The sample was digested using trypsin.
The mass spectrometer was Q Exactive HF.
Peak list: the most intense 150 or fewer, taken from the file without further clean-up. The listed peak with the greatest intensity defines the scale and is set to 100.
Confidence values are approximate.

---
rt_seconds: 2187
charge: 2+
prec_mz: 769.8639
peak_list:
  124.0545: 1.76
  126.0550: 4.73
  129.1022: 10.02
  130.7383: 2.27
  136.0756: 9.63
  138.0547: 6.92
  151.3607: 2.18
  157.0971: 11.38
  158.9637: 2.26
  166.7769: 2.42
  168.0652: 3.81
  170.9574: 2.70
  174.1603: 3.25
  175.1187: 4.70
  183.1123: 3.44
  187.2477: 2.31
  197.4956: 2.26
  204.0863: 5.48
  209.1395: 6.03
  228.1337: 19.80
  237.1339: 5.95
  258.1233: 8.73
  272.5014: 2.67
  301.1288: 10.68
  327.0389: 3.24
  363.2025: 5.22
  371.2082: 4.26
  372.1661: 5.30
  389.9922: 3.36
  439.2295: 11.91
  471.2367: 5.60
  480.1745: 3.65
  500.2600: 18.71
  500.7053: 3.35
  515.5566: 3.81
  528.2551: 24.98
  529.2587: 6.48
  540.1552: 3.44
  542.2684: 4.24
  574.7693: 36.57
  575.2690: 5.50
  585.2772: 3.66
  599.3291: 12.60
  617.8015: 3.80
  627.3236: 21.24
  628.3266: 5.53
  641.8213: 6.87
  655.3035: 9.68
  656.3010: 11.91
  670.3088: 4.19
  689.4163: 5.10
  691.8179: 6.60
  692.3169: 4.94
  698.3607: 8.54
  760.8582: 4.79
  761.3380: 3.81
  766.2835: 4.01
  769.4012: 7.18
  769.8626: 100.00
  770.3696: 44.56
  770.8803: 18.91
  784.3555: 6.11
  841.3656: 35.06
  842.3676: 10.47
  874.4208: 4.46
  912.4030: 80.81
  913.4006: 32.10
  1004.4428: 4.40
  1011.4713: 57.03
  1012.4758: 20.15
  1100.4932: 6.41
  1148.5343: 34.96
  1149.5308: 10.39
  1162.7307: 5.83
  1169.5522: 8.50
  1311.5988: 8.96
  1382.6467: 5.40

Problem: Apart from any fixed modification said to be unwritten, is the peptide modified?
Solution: Nope.

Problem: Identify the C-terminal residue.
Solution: R = arginine.

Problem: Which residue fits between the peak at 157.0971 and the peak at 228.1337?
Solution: Gap: 71.0366 | Match: alanine (A) | Residue mass: 71.0371

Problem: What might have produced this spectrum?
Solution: GVAYHVAGETDYTR
How sure: 0.99

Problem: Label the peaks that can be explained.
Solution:
m/z 129.1022: a2
m/z 136.0756: imm Y
m/z 157.0971: b2
m/z 175.1187: y1
m/z 209.1395: int HV-CO
m/z 228.1337: b3
m/z 237.1339: int HV
m/z 301.1288: int YH
m/z 372.1661: int AYH
m/z 439.2295: y3
m/z 471.2367: int VAYH
m/z 500.2600: a5
m/z 528.2551: b5
m/z 529.2587: b5 iso1
m/z 574.7693: y10 2+
m/z 575.2690: y10 2+ iso1
m/z 599.3291: a6
m/z 627.3236: b6
m/z 628.3266: b6 iso1
m/z 655.3035: y5
m/z 656.3010: y11 2+
m/z 691.8179: y12 2+
m/z 692.3169: y12 2+ iso1
m/z 698.3607: b7
m/z 760.8582: prec-H2O 2+
m/z 769.8626: prec 2+
m/z 770.3696: prec 2+ iso1
m/z 841.3656: y7
m/z 842.3676: y7 iso1
m/z 912.4030: y8
m/z 913.4006: y8 iso1
m/z 1011.4713: y9
m/z 1012.4758: y9 iso1
m/z 1100.4932: b11
m/z 1148.5343: y10
m/z 1149.5308: y10 iso1
m/z 1311.5988: y11

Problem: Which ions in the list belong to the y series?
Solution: y1, y3, y5, y7, y8, y9, y10, y11 and y12.

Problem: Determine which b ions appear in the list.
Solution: b2, b3, b5, b6, b7 and b11.